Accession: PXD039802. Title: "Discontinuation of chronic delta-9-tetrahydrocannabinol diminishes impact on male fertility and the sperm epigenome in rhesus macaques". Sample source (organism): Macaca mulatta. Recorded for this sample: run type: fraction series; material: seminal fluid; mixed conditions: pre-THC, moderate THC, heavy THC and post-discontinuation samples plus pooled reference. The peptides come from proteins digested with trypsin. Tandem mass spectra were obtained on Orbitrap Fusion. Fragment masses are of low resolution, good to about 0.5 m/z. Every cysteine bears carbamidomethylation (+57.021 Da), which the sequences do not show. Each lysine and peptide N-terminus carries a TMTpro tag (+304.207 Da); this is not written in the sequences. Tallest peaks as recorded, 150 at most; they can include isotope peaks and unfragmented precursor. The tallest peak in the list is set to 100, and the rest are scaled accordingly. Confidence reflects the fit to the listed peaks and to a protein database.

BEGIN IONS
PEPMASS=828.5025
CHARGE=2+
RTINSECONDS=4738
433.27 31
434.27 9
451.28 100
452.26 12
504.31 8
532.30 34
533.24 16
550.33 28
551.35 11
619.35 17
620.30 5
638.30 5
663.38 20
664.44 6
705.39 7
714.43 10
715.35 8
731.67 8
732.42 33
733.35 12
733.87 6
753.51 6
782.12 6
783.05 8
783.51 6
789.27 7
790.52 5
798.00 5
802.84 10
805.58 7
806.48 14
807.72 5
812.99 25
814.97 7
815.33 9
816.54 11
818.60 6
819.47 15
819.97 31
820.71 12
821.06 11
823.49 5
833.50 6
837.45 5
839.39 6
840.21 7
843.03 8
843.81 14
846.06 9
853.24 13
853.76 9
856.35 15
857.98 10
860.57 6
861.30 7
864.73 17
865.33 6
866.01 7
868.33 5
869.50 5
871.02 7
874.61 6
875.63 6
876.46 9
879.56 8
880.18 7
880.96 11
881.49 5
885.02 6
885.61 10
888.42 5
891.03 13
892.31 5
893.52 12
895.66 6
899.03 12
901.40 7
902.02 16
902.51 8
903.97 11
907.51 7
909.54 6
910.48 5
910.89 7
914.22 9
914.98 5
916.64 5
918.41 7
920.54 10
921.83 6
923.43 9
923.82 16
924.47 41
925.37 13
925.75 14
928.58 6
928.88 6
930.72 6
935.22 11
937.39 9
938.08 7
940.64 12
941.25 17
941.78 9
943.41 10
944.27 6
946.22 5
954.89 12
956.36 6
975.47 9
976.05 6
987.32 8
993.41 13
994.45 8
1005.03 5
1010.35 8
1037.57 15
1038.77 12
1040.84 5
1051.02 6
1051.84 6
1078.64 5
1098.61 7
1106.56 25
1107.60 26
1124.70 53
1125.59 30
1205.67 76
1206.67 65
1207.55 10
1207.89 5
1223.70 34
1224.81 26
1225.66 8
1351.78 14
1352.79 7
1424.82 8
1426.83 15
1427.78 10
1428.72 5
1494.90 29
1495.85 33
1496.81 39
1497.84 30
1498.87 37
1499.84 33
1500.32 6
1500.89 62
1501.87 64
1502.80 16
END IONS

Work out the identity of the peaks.
451.28 -> y1 +K, 550.33 -> y2 +V, 663.38 -> y3 +L, 823.49 -> y4 +C, 924.47 -> y5 +T, 1037.57 -> y6 +L, 1124.70 -> y7 +S, 1223.70 -> y8 +V, 433.27 -> b1 +Q, 532.30 -> b2 +V, 619.35 -> b3 +S, 732.42 -> b4 +L, 833.50 -> b5 +T, 993.41 -> b6 +C, 1106.56 -> b7 +L, 1205.67 -> b8 +V, 806.48 -> y4-NH3, 907.51 -> y5-NH3, 1107.60 -> y7-NH3, 714.43 -> b4-H2O, 816.54 -> b5-NH3, 975.47 -> b6-H2O, 504.31 -> a2, 1078.64 -> a7, 819.47 -> precursor-H2O^2, 452.26 -> y1+i, 533.24 -> b2+i, 551.35 -> y2+i, 620.30 -> b3+i, 664.44 -> y3+i, 733.35 -> b4+i, 925.37 -> y5+i, 994.45 -> b6+i, 1125.59 -> y7+i, 1206.67 -> b8+i, 1224.81 -> y8+i

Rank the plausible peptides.
QVSLTCLVK - 99%